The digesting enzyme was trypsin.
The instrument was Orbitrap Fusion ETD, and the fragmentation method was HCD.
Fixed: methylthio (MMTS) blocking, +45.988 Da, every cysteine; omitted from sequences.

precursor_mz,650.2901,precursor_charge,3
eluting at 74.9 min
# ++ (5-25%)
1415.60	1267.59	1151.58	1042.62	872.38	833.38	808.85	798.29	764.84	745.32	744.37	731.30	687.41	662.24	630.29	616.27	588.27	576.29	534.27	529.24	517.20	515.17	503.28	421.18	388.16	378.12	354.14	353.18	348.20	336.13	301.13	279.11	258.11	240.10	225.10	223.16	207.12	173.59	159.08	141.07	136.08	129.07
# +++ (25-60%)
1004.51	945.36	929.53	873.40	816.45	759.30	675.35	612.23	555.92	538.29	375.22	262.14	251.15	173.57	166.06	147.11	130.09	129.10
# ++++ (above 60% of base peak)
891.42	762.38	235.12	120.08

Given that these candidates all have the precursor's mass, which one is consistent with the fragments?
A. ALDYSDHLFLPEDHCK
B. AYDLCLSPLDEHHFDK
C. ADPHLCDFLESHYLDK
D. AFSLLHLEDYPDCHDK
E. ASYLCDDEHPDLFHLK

Which one? C, ADPHLCDFLESHYLDK.

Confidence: 99%
Peak labels:
ion	m/z
imm F	120.08
y1-H2O	129.10
y1-NH3	130.09
imm Y	136.08
y1	147.11
a2	159.08
int(PH-CO)	207.12
int(HL-CO)	223.16
int(SH)	225.10
int(PH)	235.12
int(HL)	251.15
y2	262.14
int(HY)	301.13
int(ESH-H2O)	336.13
int(PHL)	348.20
int(ESH)	354.14
y3	375.22
int(LCD)	378.12
int(SHY)	388.16
b4	421.18
int(HLCD)	515.17
int(ESHY)	517.20
int(HYLD)	529.24
b5	534.27
y4	538.29
y13+++	555.92
y9++	576.29
y14+++	588.27
int(PHLCD)	612.23
y5	675.35
y6-H2O	744.37
int(PHLCDF)	759.30
y6	762.38
y12++	764.84
b7	798.29
y13++	833.38
y7-H2O	873.40
y7	891.42
b8	945.36
y8	1004.51
y9	1151.58
y11	1415.60